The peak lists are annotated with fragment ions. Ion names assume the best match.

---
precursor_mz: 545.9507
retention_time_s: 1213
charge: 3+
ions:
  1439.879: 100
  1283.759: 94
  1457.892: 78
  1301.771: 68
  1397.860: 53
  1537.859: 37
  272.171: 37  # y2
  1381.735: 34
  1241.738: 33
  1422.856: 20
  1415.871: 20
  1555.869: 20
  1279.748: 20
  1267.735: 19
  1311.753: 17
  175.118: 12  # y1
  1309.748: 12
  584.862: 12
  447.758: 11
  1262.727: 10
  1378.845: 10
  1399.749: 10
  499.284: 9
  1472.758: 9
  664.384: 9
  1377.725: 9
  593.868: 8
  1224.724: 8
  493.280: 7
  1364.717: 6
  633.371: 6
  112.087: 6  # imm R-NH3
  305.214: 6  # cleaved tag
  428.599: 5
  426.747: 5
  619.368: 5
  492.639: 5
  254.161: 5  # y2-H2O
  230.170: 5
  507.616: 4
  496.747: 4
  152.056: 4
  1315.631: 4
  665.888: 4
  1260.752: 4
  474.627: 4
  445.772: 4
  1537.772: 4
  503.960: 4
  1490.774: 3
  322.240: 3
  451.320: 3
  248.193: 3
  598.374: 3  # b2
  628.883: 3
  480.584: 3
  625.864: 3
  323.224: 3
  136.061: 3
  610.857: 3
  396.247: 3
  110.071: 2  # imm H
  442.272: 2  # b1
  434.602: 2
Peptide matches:
1. (tmtpro)-HRS(ph)K(tmtpro)S(ph)PR - 90%
Modified residues: a TMTpro tag on the N-terminus, phosphorylation on S3, a TMTpro tag on K4 and phosphorylation on S5; Formula: C51[13C]14H114N18[15N]4O22P2; Calculated monoisotopic mass: 1634.8304 Da; Explained intensity: 8%; Bonds covered: 4 of 6; Stretches of unproven order: S3-S5

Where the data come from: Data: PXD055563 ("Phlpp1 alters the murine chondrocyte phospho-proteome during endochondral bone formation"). Source organism: Mus musculus. Conditions of this sample: material: chondrocytes; extract: phosphopeptide enriched (Fe-NTA); fraction: 11. Proteolysis was carried out with trypsin. Data acquired on Orbitrap Fusion Lumos.